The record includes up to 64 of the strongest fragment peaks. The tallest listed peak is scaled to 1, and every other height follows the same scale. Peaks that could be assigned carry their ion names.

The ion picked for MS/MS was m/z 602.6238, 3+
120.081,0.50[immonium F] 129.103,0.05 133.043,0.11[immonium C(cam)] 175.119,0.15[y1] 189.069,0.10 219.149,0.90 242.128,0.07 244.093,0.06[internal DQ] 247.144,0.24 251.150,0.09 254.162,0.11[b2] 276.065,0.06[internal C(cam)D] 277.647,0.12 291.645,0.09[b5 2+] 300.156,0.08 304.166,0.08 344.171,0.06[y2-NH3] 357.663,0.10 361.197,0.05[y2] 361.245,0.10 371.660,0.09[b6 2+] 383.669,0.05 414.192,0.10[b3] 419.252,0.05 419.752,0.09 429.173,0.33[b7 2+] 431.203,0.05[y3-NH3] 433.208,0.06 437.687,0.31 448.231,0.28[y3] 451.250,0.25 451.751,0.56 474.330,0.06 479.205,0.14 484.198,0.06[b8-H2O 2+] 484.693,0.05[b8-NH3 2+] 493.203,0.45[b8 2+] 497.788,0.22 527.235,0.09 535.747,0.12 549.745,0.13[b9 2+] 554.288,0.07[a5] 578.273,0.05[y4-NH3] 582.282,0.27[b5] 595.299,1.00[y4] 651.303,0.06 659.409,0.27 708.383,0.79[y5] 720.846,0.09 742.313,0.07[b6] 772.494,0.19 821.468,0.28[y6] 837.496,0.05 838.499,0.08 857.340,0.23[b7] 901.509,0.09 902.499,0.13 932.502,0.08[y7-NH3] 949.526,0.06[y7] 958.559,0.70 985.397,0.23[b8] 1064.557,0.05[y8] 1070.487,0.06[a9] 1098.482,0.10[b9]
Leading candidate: PRC(cam)PAC(cam)DQLIFSWR
Match confidence: confident, 99%
Bond coverage: 11 of 13 | Precursor neutral mass: 1804.850 Da

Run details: Sample details: run type: standard. Spectra were acquired by HCD fragmentation. The sample consists of synthetic peptides.